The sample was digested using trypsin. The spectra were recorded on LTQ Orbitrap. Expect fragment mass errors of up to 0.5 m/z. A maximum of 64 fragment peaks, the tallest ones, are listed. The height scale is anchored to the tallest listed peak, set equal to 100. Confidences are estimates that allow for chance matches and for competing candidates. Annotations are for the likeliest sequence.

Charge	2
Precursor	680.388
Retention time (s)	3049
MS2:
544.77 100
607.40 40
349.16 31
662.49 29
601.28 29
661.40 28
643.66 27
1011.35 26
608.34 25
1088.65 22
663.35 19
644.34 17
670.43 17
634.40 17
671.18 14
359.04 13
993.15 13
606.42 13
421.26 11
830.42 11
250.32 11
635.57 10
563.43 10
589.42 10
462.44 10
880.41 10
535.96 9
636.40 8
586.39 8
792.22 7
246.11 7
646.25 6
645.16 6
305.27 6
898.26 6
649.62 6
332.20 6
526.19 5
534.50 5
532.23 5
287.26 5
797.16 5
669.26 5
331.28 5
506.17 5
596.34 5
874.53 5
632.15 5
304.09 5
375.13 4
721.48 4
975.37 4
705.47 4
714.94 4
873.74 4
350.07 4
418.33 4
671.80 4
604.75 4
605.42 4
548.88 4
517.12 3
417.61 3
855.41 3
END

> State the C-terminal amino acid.
Arginine, i.e. R.

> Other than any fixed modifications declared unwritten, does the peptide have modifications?
Yes, this peptide has a heavy SILAC label on R14.

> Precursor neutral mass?
M = (m/z − 1.00728) × 2 = 1358.761 Da.

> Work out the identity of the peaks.
- 331.28: y3-H2O+
- 332.20: y3-NH3+
- 349.16: y3+
- 350.07: y3+ M+1
- 462.44: y4+
- 535.96: y11-H2O++
- 544.77: y11++
- 563.43: y5+
- 601.28: y12++
- 634.40: y6+
- 705.47: y7+
- 880.41: b10-H2O+
- 1011.35: b11+
- 1088.65: y11+

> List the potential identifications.
1) SALPAQSAATLPAR(+6.02) (confidence 99%)